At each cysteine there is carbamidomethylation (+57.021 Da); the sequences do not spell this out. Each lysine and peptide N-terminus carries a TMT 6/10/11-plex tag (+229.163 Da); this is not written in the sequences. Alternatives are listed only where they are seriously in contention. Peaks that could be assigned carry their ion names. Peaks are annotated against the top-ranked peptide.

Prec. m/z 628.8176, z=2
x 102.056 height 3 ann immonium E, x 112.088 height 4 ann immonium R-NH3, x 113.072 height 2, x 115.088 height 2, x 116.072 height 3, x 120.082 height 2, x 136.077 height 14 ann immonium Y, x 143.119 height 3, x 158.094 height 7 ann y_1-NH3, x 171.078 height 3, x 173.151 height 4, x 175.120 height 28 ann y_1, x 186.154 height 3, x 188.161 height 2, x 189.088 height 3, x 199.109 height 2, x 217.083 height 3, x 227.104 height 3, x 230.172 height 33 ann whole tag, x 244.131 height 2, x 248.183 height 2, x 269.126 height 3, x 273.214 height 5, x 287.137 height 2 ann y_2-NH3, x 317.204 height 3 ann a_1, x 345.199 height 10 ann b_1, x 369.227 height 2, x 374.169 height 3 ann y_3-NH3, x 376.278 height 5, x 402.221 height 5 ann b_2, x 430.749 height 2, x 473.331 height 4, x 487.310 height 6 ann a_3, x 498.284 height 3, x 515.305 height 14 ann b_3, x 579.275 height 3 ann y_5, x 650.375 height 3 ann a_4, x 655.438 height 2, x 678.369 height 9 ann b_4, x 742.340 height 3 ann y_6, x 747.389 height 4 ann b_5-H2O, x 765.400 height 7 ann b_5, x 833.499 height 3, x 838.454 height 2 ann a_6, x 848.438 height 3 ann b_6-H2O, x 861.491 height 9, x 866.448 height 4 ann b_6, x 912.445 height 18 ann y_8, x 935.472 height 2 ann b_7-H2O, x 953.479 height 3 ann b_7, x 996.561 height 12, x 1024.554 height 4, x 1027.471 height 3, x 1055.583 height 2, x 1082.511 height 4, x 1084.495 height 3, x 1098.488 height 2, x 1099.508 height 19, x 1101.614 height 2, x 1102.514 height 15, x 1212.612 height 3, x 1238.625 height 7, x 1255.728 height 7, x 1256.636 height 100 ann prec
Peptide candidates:
- DGLYSTSER 0.99
Mods: only the fixed ones | Chemical formula: C50[13C]4H86N13[15N]O20 | Monoisotopic mass: 1255.6247 Da | Intensity explained: 64% | Backbone bonds with an ion: 8 of 8 | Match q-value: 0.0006 | From protein: Outer membrane protein assembly factor BamC (bamC, Q0KCC5) | Residues: 179-187 | Protein's organism: Cupriavidus necator

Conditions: Sample origin: Cupriavidus necator H16. The digesting enzyme was trypsin. Instrument used: Q Exactive. The software merged each recognised isotope cluster into one peak at charge 1.